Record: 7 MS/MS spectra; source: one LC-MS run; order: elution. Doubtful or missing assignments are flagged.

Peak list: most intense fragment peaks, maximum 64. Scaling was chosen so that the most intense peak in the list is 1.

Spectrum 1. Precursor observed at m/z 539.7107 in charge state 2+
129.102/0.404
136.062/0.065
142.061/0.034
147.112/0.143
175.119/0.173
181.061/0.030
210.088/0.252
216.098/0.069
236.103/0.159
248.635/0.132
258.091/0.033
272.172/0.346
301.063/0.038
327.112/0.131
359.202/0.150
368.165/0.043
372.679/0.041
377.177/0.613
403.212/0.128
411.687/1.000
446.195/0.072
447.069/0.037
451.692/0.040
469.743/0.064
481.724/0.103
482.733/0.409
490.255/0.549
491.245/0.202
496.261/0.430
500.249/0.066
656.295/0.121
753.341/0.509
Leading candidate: ASS[Phospho]PC[Carbamidomethyl]HSPR
Est. probability: 0.98
Molecular formula: C39H64N15O17PS | Mass error: +0.5 ppm
Peak labels:
129.102/0.404 [?]
136.062/0.065 [?]
142.061/0.034 [?]
147.112/0.143 [?]
175.119/0.173 [y1]
181.061/0.030 [?]
210.088/0.252 [?]
216.098/0.069 [?]
236.103/0.159 [?]
248.635/0.132 [y4^2+]
258.091/0.033 [int PC[Carbamidomethyl]]
272.172/0.346 [y2]
301.063/0.038 [?]
327.112/0.131 [?]
359.202/0.150 [y3]
368.165/0.043 [?]
372.679/0.041 [?]
377.177/0.613 [y6^2+]
403.212/0.128 [?]
411.687/1.000 [y7-H3PO4^2+]
446.195/0.072 [?]
447.069/0.037 [?]
451.692/0.040 [?]
469.743/0.064 [?]
481.724/0.103 [?]
482.733/0.409 [?]
490.255/0.549 [?]
491.245/0.202 [?]
496.261/0.430 [y4]
500.249/0.066 [?]
656.295/0.121 [y5]
753.341/0.509 [y6]

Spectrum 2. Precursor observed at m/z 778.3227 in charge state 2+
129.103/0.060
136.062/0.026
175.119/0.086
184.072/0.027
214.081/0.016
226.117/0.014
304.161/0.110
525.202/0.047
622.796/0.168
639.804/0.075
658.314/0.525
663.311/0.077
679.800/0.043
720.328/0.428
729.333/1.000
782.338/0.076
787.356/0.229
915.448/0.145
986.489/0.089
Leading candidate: SGS[Phospho]GGGSAKEPQEER
Est. probability: 0.60
Competing matches: S[Phospho]GSGGGSAKEPQEER (prob. 0.40)
Same sequence; the site is what is uncertain.
Peak labels for the first candidate:
129.103/0.060 [?]
136.062/0.026 [?]
175.119/0.086 [y1]
184.072/0.027 [?]
214.081/0.016 [b3-H3PO4]
226.117/0.014 [int PQ]
304.161/0.110 [y2]
525.202/0.047 [?]
622.796/0.168 [y12^2+]
639.804/0.075 [?]
658.314/0.525 [y5]
663.311/0.077 [?]
679.800/0.043 [?]
720.328/0.428 [?]
729.333/1.000 [p-H3PO4^2+]
782.338/0.076 [?]
787.356/0.229 [y6]
915.448/0.145 [y7]
986.489/0.089 [y8]

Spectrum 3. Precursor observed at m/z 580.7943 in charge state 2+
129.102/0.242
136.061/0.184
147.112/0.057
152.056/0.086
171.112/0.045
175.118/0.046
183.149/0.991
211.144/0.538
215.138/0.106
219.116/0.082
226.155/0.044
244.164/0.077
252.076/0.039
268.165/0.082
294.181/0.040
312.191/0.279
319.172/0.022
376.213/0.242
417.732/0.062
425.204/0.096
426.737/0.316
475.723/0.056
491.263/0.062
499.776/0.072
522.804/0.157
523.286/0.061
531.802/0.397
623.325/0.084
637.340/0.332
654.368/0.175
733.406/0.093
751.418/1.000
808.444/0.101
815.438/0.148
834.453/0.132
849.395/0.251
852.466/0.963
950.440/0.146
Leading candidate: PITPPRNS[Phospho]AK
Est. probability: 0.75
Peak labels:
129.102/0.242 [y1-H2O]
136.061/0.184 [?]
147.112/0.057 [y1]
152.056/0.086 [?]
171.112/0.045 [?]
175.118/0.046 [?]
183.149/0.991 [a2]
211.144/0.538 [b2]
215.138/0.106 [int IT]
219.116/0.082 [?]
226.155/0.044 [?]
244.164/0.077 [?]
252.076/0.039 [?]
268.165/0.082 [?]
294.181/0.040 [b3-H2O]
312.191/0.279 [b3]
319.172/0.022 [?]
376.213/0.242 [y7-H3PO4^2+]
417.732/0.062 [?]
425.204/0.096 [y7^2+]
426.737/0.316 [y8-H3PO4^2+]
475.723/0.056 [y8^2+]
491.263/0.062 [?]
499.776/0.072 [?]
522.804/0.157 [?]
523.286/0.061 [?]
531.802/0.397 [p-H3PO4^2+]
623.325/0.084 [?]
637.340/0.332 [?]
654.368/0.175 [y6-H3PO4]
733.406/0.093 [?]
751.418/1.000 [y7-H3PO4]
808.444/0.101 [?]
815.438/0.148 [?]
834.453/0.132 [?]
849.395/0.251 [y7]
852.466/0.963 [y8-H3PO4]
950.440/0.146 [y8]

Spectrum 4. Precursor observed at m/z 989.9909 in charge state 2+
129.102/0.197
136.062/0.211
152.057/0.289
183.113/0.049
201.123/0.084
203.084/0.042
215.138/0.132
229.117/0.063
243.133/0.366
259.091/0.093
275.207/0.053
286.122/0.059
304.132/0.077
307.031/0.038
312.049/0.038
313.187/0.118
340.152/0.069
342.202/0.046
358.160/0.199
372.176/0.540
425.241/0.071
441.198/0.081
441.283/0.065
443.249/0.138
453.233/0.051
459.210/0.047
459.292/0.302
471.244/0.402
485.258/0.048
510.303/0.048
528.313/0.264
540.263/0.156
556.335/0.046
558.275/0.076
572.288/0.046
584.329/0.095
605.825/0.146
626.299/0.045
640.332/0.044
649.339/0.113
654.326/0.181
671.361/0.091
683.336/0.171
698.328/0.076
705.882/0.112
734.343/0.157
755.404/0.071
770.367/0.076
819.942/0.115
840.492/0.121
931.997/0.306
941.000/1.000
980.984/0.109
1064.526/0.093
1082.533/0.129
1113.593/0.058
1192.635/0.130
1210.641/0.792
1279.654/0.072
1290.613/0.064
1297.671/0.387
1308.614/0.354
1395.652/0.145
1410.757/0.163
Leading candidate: IEEVLSPEGSPSKS[Phospho]PSKK
Est. probability: 0.95
Molecular formula: C82H140N21O33P | Mass error: +0.6 ppm | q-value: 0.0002
Peak labels:
129.102/0.197 [y1-H2O]
136.062/0.211 [?]
152.057/0.289 [?]
183.113/0.049 [int LS-H2O]
201.123/0.084 [int LS]
203.084/0.042 [?]
215.138/0.132 [a2]
229.117/0.063 [int EV]
243.133/0.366 [b2]
259.091/0.093 [int EE]
275.207/0.053 [y2]
286.122/0.059 [?]
304.132/0.077 [?]
307.031/0.038 [?]
312.049/0.038 [?]
313.187/0.118 [int PSK]
340.152/0.069 [int EEV-H2O]
342.202/0.046 [int EVL]
358.160/0.199 [int EEV]
372.176/0.540 [b3]
425.241/0.071 [?]
441.198/0.081 [?]
441.283/0.065 [y4-H2O]
443.249/0.138 [a4]
453.233/0.051 [b4-H2O]
459.210/0.047 [?]
459.292/0.302 [y4]
471.244/0.402 [b4]
485.258/0.048 [?]
510.303/0.048 [?]
528.313/0.264 [y5-H3PO4]
540.263/0.156 [?]
556.335/0.046 [a5]
558.275/0.076 [?]
572.288/0.046 [?]
584.329/0.095 [b5]
605.825/0.146 [y12-H3PO4^2+]
626.299/0.045 [?]
640.332/0.044 [?]
649.339/0.113 [y13-H3PO4^2+]
654.326/0.181 [?]
671.361/0.091 [b6]
683.336/0.171 [?]
698.328/0.076 [y13^2+]
705.882/0.112 [y14-H3PO4^2+]
734.343/0.157 [?]
755.404/0.071 [?]
770.367/0.076 [?]
819.942/0.115 [y16-H3PO4^2+]
840.492/0.121 [y8-H3PO4]
931.997/0.306 [?]
941.000/1.000 [p-H3PO4^2+]
980.984/0.109 [p-H2O^2+]
1064.526/0.093 [?]
1082.533/0.129 [y10]
1113.593/0.058 [y11-H3PO4]
1192.635/0.130 [?]
1210.641/0.792 [y12-H3PO4]
1279.654/0.072 [?]
1290.613/0.064 [y12-H2O]
1297.671/0.387 [y13-H3PO4]
1308.614/0.354 [y12]
1395.652/0.145 [y13]
1410.757/0.163 [y14-H3PO4]

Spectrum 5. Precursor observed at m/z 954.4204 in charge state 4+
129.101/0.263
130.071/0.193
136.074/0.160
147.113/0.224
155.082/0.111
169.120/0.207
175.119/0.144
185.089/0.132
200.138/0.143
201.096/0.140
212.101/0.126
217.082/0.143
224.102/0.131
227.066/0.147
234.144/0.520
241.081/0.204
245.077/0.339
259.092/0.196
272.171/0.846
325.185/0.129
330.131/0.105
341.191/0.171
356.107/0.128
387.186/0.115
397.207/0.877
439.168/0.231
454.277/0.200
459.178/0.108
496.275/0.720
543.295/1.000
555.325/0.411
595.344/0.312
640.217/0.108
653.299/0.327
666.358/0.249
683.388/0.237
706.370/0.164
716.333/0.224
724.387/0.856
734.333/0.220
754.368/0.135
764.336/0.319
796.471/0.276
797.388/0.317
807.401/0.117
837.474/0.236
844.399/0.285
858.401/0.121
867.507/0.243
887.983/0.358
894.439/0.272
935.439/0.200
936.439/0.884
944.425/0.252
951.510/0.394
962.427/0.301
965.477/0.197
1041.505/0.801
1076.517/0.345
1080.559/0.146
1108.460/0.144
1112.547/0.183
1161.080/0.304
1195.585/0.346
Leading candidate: EKEPSYPMPVQETQAPES[Phospho]PGENSEQALQTLS[Phospho]PR
Est. probability: 0.70
Competing matches: EKEPSYPMPVQETQAPESPGENS[Phospho]EQALQTLS[Phospho]PR (prob. 0.15)
Same sequence; the site is what is uncertain.
Peak labels for the first candidate:
129.101/0.263 [?]
130.071/0.193 [?]
136.074/0.160 [imm. Y]
147.113/0.224 [?]
155.082/0.111 [?]
169.120/0.207 [?]
175.119/0.144 [y1]
185.089/0.132 [b3-H2O^2+]
200.138/0.143 [?]
201.096/0.140 [?]
212.101/0.126 [?]
217.082/0.143 [?]
224.102/0.131 [?]
227.066/0.147 [?]
234.144/0.520 [?]
241.081/0.204 [?]
245.077/0.339 [?]
259.092/0.196 [?]
272.171/0.846 [y2]
325.185/0.129 [int PVQ]
330.131/0.105 [?]
341.191/0.171 [y3-H3PO4]
356.107/0.128 [?]
387.186/0.115 [b3]
397.207/0.877 [?]
439.168/0.231 [y3]
454.277/0.200 [y4-H3PO4]
459.178/0.108 [?]
496.275/0.720 [?]
543.295/1.000 [?]
555.325/0.411 [y5-H3PO4]
595.344/0.312 [?]
640.217/0.108 [?]
653.299/0.327 [y5]
666.358/0.249 [?]
683.388/0.237 [y6-H3PO4]
706.370/0.164 [?]
716.333/0.224 [?]
724.387/0.856 [?]
734.333/0.220 [b6]
754.368/0.135 [?]
764.336/0.319 [y6-NH3]
796.471/0.276 [y7-H3PO4]
797.388/0.317 [?]
807.401/0.117 [?]
837.474/0.236 [?]
844.399/0.285 [?]
858.401/0.121 [b15^2+]
867.507/0.243 [y8-H3PO4]
887.983/0.358 [?]
894.439/0.272 [y7]
935.439/0.200 [?]
936.439/0.884 [?]
944.425/0.252 [b8-H2O]
951.510/0.394 [?]
962.427/0.301 [b8]
965.477/0.197 [y8]
1041.505/0.801 [?]
1076.517/0.345 [y9-NH3]
1080.559/0.146 [?]
1108.460/0.144 [?]
1112.547/0.183 [?]
1161.080/0.304 [?]
1195.585/0.346 [?]

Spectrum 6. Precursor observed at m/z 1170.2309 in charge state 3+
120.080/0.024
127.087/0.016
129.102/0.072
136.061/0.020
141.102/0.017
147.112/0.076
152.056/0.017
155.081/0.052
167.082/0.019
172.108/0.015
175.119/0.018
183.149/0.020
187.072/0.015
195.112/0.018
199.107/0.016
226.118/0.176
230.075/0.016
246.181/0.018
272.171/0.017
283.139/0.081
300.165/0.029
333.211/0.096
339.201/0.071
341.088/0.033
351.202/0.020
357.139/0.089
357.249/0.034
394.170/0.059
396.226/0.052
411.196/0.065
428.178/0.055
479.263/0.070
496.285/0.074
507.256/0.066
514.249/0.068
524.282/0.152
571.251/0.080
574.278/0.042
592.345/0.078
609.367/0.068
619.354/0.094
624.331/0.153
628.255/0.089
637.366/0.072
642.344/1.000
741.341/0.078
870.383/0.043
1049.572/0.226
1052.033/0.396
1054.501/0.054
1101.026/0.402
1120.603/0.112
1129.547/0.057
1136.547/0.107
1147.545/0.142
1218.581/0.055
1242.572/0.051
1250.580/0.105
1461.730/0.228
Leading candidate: GAGPQLLEELDNAPGSDAAELELAPART[Phospho]PPDSVK
Est. probability: 0.90
Molecular formula: C147H239N40O57P | Mass error: -1.8 ppm | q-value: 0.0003
Peak labels:
120.080/0.024 [?]
127.087/0.016 [int GP-CO]
129.102/0.072 [y1-H2O]
136.061/0.020 [?]
141.102/0.017 [?]
147.112/0.076 [y1]
152.056/0.017 [?]
155.081/0.052 [int GP]
167.082/0.019 [?]
172.108/0.015 [?]
175.119/0.018 [?]
183.149/0.020 [?]
187.072/0.015 [int DA]
195.112/0.018 [int PP]
199.107/0.016 [?]
226.118/0.176 [int PQ]
230.075/0.016 [int DN]
246.181/0.018 [y2]
272.171/0.017 [?]
283.139/0.081 [b4]
300.165/0.029 [?]
333.211/0.096 [y3]
339.201/0.071 [int PQL]
341.088/0.033 [?]
351.202/0.020 [?]
357.139/0.089 [int PGSD]
357.249/0.034 [?]
394.170/0.059 [b5-NH3]
396.226/0.052 [int GPQL]
411.196/0.065 [b5]
428.178/0.055 [int PGSDA]
479.263/0.070 [?]
496.285/0.074 [a6]
507.256/0.066 [b6-NH3]
514.249/0.068 [?]
524.282/0.152 [b6]
571.251/0.080 [?]
574.278/0.042 [y10^2+]
592.345/0.078 [?]
609.367/0.068 [a7]
619.354/0.094 [b7-H2O]
624.331/0.153 [y6-H2O]
628.255/0.089 [?]
637.366/0.072 [b7]
642.344/1.000 [y6]
741.341/0.078 [?]
870.383/0.043 [?]
1049.572/0.226 [y10-H3PO4]
1052.033/0.396 [y21-H3PO4^2+]
1054.501/0.054 [?]
1101.026/0.402 [y21^2+]
1120.603/0.112 [y11-H3PO4]
1129.547/0.057 [y10-H2O]
1136.547/0.107 [y22^2+]
1147.545/0.142 [y10]
1218.581/0.055 [y11]
1242.572/0.051 [y24-NH3^2+]
1250.580/0.105 [?]
1461.730/0.228 [?]

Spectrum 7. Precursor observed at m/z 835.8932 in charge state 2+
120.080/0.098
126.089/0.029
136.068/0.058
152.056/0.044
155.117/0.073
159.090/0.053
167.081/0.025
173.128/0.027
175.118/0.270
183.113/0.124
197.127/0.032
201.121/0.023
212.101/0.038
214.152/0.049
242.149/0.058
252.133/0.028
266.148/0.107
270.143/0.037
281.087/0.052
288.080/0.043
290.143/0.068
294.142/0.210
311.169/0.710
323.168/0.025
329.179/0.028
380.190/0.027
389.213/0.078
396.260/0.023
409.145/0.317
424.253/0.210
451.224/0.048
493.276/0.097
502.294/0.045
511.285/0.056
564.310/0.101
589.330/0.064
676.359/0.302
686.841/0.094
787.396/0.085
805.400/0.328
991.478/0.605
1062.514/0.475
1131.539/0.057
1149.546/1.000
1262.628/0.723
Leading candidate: S[Phospho]LQLSAWESSIVDR
Est. probability: 0.99
Molecular formula: C69H112N19O27P | Mass error: +0.3 ppm | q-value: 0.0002
Peak labels:
120.080/0.098 [?]
126.089/0.029 [?]
136.068/0.058 [?]
152.056/0.044 [?]
155.117/0.073 [?]
159.090/0.053 [imm. W]
167.081/0.025 [?]
173.128/0.027 [int LS-CO]
175.118/0.270 [y1]
183.113/0.124 [b2-H3PO4]
197.127/0.032 [?]
201.121/0.023 [int LS]
212.101/0.038 [?]
214.152/0.049 [int LQ-CO]
242.149/0.058 [int LQ]
252.133/0.028 [?]
266.148/0.107 [?]
270.143/0.037 [?]
281.087/0.052 [b2]
288.080/0.043 [?]
290.143/0.068 [y2]
294.142/0.210 [?]
311.169/0.710 [b3-H3PO4]
323.168/0.025 [?]
329.179/0.028 [int QLS]
380.190/0.027 [?]
389.213/0.078 [y3]
396.260/0.023 [?]
409.145/0.317 [b3]
424.253/0.210 [b4-H3PO4]
451.224/0.048 [?]
493.276/0.097 [?]
502.294/0.045 [y4]
511.285/0.056 [b5-H3PO4]
564.310/0.101 [?]
589.330/0.064 [y5]
676.359/0.302 [y6]
686.841/0.094 [y12-H2O^2+]
787.396/0.085 [y7-H2O]
805.400/0.328 [y7]
991.478/0.605 [y8]
1062.514/0.475 [y9]
1131.539/0.057 [y10-H2O]
1149.546/1.000 [y10]
1262.628/0.723 [y11]

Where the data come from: The sample analysed here came from Homo sapiens. Sample details: material: cancer cell line. Digestion was done with trypsin. Acquisition instrument: Q Exactive Plus.